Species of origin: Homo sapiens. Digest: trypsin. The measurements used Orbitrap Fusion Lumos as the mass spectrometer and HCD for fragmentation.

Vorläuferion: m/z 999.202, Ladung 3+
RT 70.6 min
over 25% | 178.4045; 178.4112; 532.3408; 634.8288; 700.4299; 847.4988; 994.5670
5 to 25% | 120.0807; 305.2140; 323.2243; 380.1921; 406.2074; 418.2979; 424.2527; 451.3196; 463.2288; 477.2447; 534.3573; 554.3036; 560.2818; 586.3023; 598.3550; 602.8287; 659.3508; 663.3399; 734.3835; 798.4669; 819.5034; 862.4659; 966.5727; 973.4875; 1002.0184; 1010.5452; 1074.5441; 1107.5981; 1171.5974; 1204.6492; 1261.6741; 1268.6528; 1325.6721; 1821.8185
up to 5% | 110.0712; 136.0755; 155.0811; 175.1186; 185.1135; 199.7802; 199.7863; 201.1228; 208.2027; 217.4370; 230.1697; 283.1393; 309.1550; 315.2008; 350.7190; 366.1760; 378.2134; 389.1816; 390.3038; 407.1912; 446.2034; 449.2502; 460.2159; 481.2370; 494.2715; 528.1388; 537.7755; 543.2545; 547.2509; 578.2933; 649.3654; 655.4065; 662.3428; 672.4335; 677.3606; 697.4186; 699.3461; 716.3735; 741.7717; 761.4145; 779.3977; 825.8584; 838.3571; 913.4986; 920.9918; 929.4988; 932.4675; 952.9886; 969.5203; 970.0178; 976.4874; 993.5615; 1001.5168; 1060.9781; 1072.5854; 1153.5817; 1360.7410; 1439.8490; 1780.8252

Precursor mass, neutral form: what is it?
Neutral mass: 2994.584 Da; formula: (m/z − 1.00728) × 3.

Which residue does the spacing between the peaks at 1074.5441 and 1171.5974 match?
The spacing comes out at 97.0533. That corresponds to proline (P), residue mass 97.0528.

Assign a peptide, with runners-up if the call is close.
[TMTpro]-LNPAFFPPPNATVGPPPDTYM[Oxidation]K[TMTpro] [99%]

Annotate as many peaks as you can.
b_6+: 994.5670
b_5+: 847.4988
b_2+: 532.3408
y_8++: 634.8288
b_4+: 700.4299
y_7++: 586.3023
y_7+: 1171.5974
PAFFP internal: 560.2818
a_6+: 966.5727
PPPNA internal: 477.2447
y_9-CH4SO+: 1261.6741
y_9+: 1325.6721
imm. F: 120.0807
b_1+: 418.2979
y_8-CH4SO+: 1204.6492
y_7-CH4SO+: 1107.5981
a_5+: 819.5034
y_8+: 1268.6528
y_1+: 451.3196
y_9++: 663.3399
y_6+: 1074.5441
y_7-CH4SO++: 554.3036
y_4+: 862.4659
PPNA internal: 380.1921
y_6-CH4SO+: 1010.5452
y_8-CH4SO++: 602.8287
y_2+: 598.3550
y_2-CH4SO+: 534.3573
y_4-CH4SO+: 798.4669
PPPN internal: 406.2074
intact tag: 305.2140
y_16++ isotope: 1002.0184
y_3-CH4SO+: 697.4186
a_4+: 672.4335
PPPNAT internal: 578.2933
GP internal: 155.0811
PPPD internal: 407.1912
imm. Y: 136.0755
y_3+: 761.4145
y_15++: 952.9886
y_16-CH4SO++ isotope: 970.0178
y_5-CH4SO+: 913.4986
PPN internal: 309.1550
y_15-CH4SO++: 920.9918
NPA internal: 283.1393
y_16++: 1001.5168
PPNAT internal: 481.2370
y_6++: 537.7755
y_10-CH4SO+: 1360.7410
a_1+: 390.3038
y_16-CH4SO++: 969.5203
y_7-H2O+: 1153.5817
TV internal: 201.1228

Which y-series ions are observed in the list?
y1, y2, y3, y4, y6, y7, y8, y9, y15 and y16.